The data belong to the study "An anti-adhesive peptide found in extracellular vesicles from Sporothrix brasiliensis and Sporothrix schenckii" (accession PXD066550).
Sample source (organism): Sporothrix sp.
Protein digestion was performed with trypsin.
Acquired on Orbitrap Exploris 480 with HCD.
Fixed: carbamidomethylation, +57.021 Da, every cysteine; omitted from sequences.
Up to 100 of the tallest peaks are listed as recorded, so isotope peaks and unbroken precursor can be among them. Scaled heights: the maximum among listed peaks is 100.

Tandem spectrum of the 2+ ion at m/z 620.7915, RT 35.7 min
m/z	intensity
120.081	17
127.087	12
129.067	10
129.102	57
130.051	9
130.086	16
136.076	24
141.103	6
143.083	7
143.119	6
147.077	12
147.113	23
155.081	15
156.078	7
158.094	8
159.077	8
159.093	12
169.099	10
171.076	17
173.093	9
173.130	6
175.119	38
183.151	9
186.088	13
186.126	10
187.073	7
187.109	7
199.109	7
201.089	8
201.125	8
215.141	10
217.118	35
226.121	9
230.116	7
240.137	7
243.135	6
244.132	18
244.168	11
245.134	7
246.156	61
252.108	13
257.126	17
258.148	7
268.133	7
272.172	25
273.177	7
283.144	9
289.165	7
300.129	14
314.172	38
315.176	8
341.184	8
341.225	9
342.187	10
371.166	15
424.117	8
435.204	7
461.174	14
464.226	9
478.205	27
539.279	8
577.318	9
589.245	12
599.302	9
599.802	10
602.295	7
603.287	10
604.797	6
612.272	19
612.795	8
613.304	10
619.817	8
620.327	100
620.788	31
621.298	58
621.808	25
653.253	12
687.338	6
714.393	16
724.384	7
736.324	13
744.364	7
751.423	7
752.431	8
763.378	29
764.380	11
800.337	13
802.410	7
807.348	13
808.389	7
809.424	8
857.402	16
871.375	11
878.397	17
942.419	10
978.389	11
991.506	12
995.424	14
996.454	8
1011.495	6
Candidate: not identified
Neutral mass: 1239.568 Da